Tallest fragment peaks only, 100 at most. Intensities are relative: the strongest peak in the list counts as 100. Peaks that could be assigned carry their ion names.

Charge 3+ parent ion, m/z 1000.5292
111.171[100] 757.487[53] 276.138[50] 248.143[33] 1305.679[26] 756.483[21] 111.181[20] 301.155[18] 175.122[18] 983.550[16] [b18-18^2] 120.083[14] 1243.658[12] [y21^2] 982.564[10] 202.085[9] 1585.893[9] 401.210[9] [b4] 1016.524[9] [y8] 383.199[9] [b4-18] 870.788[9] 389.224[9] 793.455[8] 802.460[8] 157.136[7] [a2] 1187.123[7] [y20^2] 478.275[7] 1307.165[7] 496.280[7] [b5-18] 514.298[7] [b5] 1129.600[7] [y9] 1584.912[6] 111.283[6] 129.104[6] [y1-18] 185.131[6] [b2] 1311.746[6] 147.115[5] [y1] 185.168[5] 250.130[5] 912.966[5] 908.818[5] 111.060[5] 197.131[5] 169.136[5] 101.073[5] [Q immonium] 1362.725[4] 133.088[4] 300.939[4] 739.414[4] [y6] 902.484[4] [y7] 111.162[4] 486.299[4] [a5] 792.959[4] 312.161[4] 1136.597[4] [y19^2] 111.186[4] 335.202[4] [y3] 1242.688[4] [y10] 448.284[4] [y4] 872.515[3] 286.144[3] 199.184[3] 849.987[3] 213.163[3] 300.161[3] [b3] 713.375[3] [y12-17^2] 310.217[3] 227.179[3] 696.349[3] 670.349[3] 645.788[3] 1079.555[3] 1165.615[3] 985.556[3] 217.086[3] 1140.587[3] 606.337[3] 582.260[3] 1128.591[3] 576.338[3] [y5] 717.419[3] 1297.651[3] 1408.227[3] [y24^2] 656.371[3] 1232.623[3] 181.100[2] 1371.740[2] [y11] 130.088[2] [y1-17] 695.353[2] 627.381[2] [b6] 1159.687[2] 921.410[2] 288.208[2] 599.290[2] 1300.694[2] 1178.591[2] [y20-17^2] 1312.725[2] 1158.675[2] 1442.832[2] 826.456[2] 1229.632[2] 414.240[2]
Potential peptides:
* ALDTIITTVDEEKQAELLNYYQLSTK [good]
PTMs: none; Formula: C133H215N31O47; Theoretical neutral mass: 2998.5387 Da; Precursor mass error: +9.0 ppm; Matched intensity: 21%; Cleavages seen: 16 of 25; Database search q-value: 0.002; Order taken from the database: A1-L2, T8-A15, S24-T25

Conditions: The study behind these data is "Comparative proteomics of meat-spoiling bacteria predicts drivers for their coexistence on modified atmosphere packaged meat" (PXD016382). Recorded for this sample: material: bacterial cells; medium: meat simulation medium; time: exponential growth phase. The protease used was trypsin. How were the spectra acquired? On Q Exactive HF-X, using HCD.